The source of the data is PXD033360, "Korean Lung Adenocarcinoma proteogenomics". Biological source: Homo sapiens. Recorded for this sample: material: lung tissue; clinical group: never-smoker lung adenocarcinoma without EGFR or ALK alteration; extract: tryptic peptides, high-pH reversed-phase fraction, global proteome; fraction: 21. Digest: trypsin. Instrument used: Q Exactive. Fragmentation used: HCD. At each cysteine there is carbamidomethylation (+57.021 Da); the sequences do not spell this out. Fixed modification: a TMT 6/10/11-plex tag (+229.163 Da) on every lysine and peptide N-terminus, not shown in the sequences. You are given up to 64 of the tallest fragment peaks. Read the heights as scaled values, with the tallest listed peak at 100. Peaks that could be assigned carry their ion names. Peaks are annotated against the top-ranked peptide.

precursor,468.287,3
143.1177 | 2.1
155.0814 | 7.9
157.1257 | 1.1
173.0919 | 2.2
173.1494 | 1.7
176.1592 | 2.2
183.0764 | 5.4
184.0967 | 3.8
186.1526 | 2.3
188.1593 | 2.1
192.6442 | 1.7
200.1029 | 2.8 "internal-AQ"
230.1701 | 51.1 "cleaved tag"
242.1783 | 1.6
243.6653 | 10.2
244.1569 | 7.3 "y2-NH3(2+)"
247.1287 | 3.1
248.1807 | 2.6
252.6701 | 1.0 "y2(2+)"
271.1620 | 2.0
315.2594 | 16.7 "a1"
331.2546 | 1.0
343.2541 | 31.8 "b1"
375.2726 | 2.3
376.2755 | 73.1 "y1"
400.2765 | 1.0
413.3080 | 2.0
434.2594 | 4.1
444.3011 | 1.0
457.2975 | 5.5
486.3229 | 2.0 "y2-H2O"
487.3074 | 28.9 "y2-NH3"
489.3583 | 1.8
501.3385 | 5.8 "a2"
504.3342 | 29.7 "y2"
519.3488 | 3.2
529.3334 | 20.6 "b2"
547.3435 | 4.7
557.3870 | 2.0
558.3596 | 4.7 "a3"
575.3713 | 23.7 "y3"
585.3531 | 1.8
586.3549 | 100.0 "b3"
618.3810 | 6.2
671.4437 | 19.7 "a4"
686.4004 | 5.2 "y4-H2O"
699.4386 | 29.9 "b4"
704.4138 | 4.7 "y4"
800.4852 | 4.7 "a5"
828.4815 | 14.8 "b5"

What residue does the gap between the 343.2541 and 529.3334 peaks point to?
Here the gap is 186.0793, a match for tryptophan (W) with its residue mass of 186.0793.

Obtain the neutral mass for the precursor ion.
The value is 1401.839 Da, the product of (m/z − 1.00728) and 3.

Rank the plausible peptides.
- LWGLEAQK, 0.99

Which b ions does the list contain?
b1, b2, b3, b4 and b5.

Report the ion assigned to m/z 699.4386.
The identity of the m/z 699.4386 peak is b4: the first 4 residues (LWGL), charge 1+.

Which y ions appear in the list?
y1, y2, y3 and y4.

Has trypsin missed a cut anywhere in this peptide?
No, none.